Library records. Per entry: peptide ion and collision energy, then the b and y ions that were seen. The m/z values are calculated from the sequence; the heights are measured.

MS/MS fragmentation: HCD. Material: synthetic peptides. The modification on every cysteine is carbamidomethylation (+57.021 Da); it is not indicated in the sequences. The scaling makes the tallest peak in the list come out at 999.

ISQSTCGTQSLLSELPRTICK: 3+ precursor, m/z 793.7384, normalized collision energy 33
774.429, int 999 "y6"
1103.588, int 784 "y9"
1216.672, int 541 "y10"
887.513, int 363 "y7"
931.977, int 355 "y16²⁺"
851.961, int 350 "y15²⁺"
1026.017, int 349 "y18²⁺"
307.143, int 320 "y2"
1416.788, int 275 "y12"
982.501, int 253 "y17²⁺"
201.123, int 252 "b2"
1016.556, int 235 "y8"
708.898, int 184 "y12²⁺"
147.113, int 173 "y1"
1329.756, int 172 "y11"
1133.562, int 169 "y20²⁺"
772.927, int 152 "y13²⁺"
552.298, int 140 "y9²⁺"
823.451, int 118 "y14²⁺"
608.840, int 114 "y10²⁺"
329.182, int 95 "b3"
444.260, int 91 "y7²⁺"
665.382, int 79 "y11²⁺"
387.718, int 68 "y6²⁺"
416.214, int 62 "b4"
1544.846, int 56 "y13"
677.376, int 44 "y5"

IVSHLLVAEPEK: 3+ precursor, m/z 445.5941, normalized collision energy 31
373.208, int 999 "y3"
785.440, int 342 "y7"
550.335, int 314 "b5"
573.288, int 292 "y5"
672.356, int 274 "y6"
898.524, int 268 "y8"
437.251, int 254 "b4"
518.295, int 211 "y9²⁺"
561.811, int 168 "y10²⁺"
147.113, int 159 "y1"
663.419, int 118 "b6"
611.346, int 109 "y11²⁺"
213.160, int 78 "b2"
502.251, int 75 "y4"
276.155, int 73 "y2"
762.487, int 31 "b7"
275.671, int 26 "b5²⁺"
187.108, int 23 "y3²⁺"
1035.583, int 18 "y9"
833.524, int 14 "b8"
219.129, int 8 "b4²⁺"
1122.615, int 7 "y10"
962.567, int 6 "b9"
332.213, int 6 "b6²⁺"
336.682, int 3 "y6²⁺"

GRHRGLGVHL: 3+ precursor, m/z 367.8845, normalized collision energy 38
367.712, int 999 "b7²⁺"
132.102, int 207 "y1"
734.417, int 148 "b7"
417.246, int 120 "b8²⁺"
214.130, int 115 "b2"
269.161, int 105 "y2"
339.201, int 86 "b6²⁺"
833.485, int 65 "b8"
282.659, int 60 "b5²⁺"
254.149, int 49 "b4²⁺"
351.189, int 41 "b3"

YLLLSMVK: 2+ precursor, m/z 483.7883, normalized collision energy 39
690.422, int 999 "y6"
464.254, int 977 "y4"
246.181, int 807 "y2"
277.155, int 762 "b2"
577.338, int 681 "y5"
147.113, int 644 "y1"
377.222, int 397 "y3"
803.506, int 210 "y7"
390.239, int 27 "b3"

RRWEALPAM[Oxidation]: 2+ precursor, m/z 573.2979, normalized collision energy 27
334.143, int 999 "y3"
166.053, int 553 "y1"
490.775, int 513 "b8²⁺"
812.453, int 409 "b6"
406.730, int 338 "b6²⁺"
499.289, int 287 "b3"
455.256, int 239 "b7²⁺"
628.331, int 127 "b4"
980.542, int 106 "b8"
314.669, int 105 "b4²⁺"
447.227, int 97 "y4"
237.090, int 89 "y2"
313.210, int 82 "b2"
699.369, int 74 "b5"
350.188, int 40 "b5²⁺"

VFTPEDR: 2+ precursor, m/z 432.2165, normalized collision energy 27
617.289, int 999 "y5"
516.241, int 886 "y4"
247.144, int 439 "b2"
258.624, int 251 "y4²⁺"
764.357, int 246 "y6"
309.148, int 128 "y5²⁺"
290.146, int 124 "y2"
175.119, int 120 "y1"
348.192, int 91 "b3"
419.188, int 77 "y3"
382.682, int 2 "y6²⁺"